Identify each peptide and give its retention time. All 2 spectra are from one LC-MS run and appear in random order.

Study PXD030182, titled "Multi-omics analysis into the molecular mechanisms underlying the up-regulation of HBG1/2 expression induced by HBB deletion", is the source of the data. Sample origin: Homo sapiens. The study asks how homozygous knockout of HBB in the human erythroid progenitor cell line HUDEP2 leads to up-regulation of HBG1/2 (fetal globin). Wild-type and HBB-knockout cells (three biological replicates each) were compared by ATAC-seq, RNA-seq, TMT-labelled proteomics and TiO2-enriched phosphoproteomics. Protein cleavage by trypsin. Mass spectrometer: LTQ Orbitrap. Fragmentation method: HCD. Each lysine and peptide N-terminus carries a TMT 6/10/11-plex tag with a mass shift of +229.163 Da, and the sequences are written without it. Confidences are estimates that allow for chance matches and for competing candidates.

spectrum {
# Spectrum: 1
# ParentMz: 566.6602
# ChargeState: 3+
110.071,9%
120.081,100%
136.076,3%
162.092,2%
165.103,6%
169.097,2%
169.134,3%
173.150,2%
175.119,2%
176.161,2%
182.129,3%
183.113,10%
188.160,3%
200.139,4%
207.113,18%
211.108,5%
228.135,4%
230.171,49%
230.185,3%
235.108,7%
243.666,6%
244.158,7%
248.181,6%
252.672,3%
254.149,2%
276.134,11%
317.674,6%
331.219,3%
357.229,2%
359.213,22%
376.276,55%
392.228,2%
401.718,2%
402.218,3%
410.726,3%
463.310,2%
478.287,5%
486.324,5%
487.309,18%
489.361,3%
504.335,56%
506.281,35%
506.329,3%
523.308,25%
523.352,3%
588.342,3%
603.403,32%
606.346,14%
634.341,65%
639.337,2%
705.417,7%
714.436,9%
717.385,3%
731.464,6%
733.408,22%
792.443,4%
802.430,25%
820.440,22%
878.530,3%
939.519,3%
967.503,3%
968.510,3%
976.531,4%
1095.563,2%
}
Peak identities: 376.276: y1 +K; 504.335: y2 +Q; 252.672: y2++; 603.403: y3 +V; 731.464: y4 +Q; 878.530: y5 +F; 359.213: b1 +E; 506.281: b2 +F; 634.341: b3 +Q; 733.408: b4 +V; 820.440: b5 +S; 967.503: b6 +F; 1095.563: b7 +Q; 486.324: y2-H2O; 487.309: y2-NH3; 244.158: y2-NH3++; 714.436: y4-NH3; 802.430: b5-H2O; 331.219: a1; 478.287: a2; 606.346: a3; 705.417: a4; 792.443: a5; 939.519: a6; 200.139: int(QV-CO); 207.113: int(SF-CO); 228.135: int(QV); 235.108: int(SF); 276.134: int(FQ); 120.081: imm(F); 230.171: tag ion; 968.510: b6 13C
Candidate: EFQVSFQVQK
ID confidence: high, 99%
Runners-up: n/a
Eluted at 91.0 min

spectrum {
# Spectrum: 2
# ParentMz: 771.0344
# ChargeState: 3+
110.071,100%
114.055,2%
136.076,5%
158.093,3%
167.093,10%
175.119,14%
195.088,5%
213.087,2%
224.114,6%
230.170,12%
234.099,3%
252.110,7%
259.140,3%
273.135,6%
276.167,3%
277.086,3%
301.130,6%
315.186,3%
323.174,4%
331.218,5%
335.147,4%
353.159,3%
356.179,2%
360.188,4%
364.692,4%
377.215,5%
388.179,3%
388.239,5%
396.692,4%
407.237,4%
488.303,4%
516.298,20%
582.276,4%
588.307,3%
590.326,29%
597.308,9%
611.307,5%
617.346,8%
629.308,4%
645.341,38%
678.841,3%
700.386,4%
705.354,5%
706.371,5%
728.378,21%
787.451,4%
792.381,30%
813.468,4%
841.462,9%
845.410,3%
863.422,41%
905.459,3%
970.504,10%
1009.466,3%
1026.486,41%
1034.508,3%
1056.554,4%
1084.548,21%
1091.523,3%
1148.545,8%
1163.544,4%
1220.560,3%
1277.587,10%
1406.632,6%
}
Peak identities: 175.119: y1 +R; 276.167: y2 +T; 377.215: y3 +T; 590.326: y5 +NV; 705.354: y6 +D; 396.692: y7++ +S; 863.422: y8 +A; 1026.486: y9 +Y; 1163.544: y10 +H; 582.276: y10++; 1220.560: y11 +G; 1277.587: y12 +G; 1406.632: y13 +E; 331.218: b1 +T; 388.239: b2 +G; 516.298: b3 +Q; 645.341: b4 +E; 792.381: b5 +M(ox); 905.459: b6 +I; 1034.508: b7 +E; 1091.523: b8 +G; 1148.545: b9 +G; 158.093: y1-NH3; 259.140: y2-NH3; 360.188: y3-NH3; 388.179: y7-NH3++; 845.410: y8-H2O; 1009.466: y9-NH3; 728.378: b5-CH4SO; 841.462: b6-CH4SO; 970.504: b7-CH4SO; 1084.548: b9-CH4SO; 488.303: a3; 617.346: a4; 167.093: int(GH-CO); 195.088: int(GH); 252.110: int(GGH); 273.135: int(HY-CO); 277.086: int(EM(ox)); 301.130: int(HY); 110.071: imm(H); 136.076: imm(Y); 230.170: tag ion
Candidate: TGQEM(ox)IEGGHYASDNVTTR
ID confidence: high, 99%
Runners-up: n/a
Eluted at 41.4 min